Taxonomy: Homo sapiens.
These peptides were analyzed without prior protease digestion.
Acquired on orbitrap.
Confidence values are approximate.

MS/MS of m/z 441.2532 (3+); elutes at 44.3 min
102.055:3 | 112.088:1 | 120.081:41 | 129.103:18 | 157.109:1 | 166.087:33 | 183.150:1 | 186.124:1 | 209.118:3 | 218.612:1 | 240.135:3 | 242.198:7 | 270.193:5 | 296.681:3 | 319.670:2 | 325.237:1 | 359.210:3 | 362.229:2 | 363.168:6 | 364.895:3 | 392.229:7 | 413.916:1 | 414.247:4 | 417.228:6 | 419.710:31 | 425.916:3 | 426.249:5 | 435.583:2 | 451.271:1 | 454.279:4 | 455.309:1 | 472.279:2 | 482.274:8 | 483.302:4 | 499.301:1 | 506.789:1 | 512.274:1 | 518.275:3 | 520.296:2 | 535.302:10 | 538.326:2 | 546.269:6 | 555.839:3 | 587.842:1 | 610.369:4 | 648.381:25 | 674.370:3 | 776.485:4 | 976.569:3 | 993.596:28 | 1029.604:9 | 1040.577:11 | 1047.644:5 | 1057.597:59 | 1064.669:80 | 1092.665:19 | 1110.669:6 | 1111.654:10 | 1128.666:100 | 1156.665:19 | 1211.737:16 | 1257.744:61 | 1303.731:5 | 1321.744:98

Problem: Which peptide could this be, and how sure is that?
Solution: RIM(ox)EKIRNVF
Reliability: near certain

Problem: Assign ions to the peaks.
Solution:
| m/z | ion |
|---|---|
| 102.055 | imm(E) |
| 112.088 | imm(R-NH3) |
| 120.081 | imm(F) |
| 166.087 | y1 |
| 209.118 | b3(2+) |
| 242.198 | a2 |
| 270.193 | b2 |
| 417.228 | b3 |
| 435.583 | precursor-NH3(3+) |
| 472.279 | b7(2+) |
| 482.274 | b4-CH4SO |
| 483.302 | int. IRNV |
| 518.275 | y4-NH3 |
| 520.296 | b8-H2O(2+) |
| 535.302 | y4 |
| 546.269 | b4 |
| 610.369 | b5-CH4SO |
| 648.381 | y5 |
| 674.370 | b5 |
| 776.485 | y6 |
| 993.596 | b8-CH4SO |
| 1029.604 | a8 |
| 1040.577 | b8-NH3 |
| 1057.597 | b8 |
| 1092.665 | b9-CH4SO |
| 1128.666 | a9 |
| 1156.665 | b9 |
| 1321.744 | precursor |

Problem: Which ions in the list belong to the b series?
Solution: b2, b3, b4, b5, b7, b8 and b9.

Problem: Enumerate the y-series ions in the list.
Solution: y1, y4, y5 and y6.